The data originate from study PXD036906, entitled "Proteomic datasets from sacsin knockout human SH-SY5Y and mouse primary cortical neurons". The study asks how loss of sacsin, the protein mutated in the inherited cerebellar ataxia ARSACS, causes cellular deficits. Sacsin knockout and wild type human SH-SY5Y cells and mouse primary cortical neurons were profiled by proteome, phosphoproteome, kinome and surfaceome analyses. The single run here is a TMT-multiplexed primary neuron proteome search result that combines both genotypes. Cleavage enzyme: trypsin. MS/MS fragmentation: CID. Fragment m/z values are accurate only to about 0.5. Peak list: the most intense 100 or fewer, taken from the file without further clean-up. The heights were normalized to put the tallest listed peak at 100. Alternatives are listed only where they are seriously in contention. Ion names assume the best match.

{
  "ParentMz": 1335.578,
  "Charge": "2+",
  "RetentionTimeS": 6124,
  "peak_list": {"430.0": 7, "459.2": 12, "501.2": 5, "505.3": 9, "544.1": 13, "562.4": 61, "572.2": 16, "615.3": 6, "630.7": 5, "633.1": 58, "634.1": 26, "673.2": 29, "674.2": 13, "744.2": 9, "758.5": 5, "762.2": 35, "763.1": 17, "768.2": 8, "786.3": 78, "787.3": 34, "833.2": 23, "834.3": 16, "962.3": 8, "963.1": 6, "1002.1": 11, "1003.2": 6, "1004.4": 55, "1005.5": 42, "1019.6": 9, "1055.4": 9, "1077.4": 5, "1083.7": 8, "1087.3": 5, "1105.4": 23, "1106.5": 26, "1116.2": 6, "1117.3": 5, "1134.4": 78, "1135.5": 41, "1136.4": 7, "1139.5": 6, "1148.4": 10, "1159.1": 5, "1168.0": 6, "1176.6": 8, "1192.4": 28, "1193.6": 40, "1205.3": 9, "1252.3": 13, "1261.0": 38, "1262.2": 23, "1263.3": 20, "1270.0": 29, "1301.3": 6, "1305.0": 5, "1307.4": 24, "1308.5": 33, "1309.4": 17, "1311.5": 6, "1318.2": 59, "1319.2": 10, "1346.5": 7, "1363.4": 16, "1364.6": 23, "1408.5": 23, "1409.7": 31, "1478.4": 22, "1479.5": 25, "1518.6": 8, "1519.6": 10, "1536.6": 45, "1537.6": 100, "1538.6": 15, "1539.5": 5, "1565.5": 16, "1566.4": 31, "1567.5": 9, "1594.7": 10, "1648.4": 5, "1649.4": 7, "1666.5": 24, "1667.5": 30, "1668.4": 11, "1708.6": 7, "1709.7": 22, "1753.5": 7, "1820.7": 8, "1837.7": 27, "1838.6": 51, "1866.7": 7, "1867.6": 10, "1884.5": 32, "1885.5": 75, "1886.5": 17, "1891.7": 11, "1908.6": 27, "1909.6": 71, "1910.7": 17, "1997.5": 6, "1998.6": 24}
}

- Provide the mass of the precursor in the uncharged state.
  The neutral mass is 2669.141 Da, from (m/z − 1.00728) × 2.

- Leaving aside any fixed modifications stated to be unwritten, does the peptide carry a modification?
  The answer is yes: a TMT 6/10/11-plex tag on the N-terminus and dioxidation on W6.

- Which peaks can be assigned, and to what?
  y7 = 633.1; y8 +E = 762.2; y9 +A = 833.2; y10 +E = 962.3; y12 +GD = 1134.4; y14 +TQ = 1363.4; y15 +D = 1478.4; y16 +S = 1565.5; y17 +T = 1666.5; y18 +W[Dioxidation] = 1884.5; y19 +L = 1997.5; b2 +[TMT6plex]-DN = 459.2; b3 +L = 572.2; b4 +T = 673.2; b5 +L = 786.3; b6 +W[Dioxidation] = 1004.4; b7 +T = 1105.4; b8 +S = 1192.4; b9 +D = 1307.4; b10 +T = 1408.5; b11 +Q = 1536.6; b13 +GD = 1708.6; b14 +E = 1837.7; b15 +A = 1908.6; y7-H2O = 615.3; y8-H2O = 744.2; y12-H2O = 1116.2; y14-NH3 = 1346.5; y17-H2O = 1648.4; y17-NH3 = 1649.4; y18-H2O = 1866.7; y18-NH3 = 1867.6; b5-H2O = 768.2; b11-H2O = 1518.6; b11-NH3 = 1519.6; b14-NH3 = 1820.7; b15-NH3 = 1891.7; a5 = 758.5; a7 = 1077.4; y6-H2O or a3 = 544.1; y7 iso1 = 634.1; b4 iso1 = 674.2; y8 iso1 = 763.1; b5 iso1 = 787.3; y9 iso1 = 834.3; y10 iso1 = 963.1; b6 iso1 = 1005.5; y12 iso1 = 1135.5; y15 iso1 = 1479.5; y17 iso1 = 1667.5

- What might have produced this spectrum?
  [TMT6plex]-DNLTLW[Dioxidation]TSDTQGDEAEAGEGGEN
Posterior probability: 0.90
Also possible: -

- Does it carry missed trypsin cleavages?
  Zero missed sites.

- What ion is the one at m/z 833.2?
  Peak at m/z 833.2, assigned y9: the last 9 residues (AEAGEGGEN), charge 1+.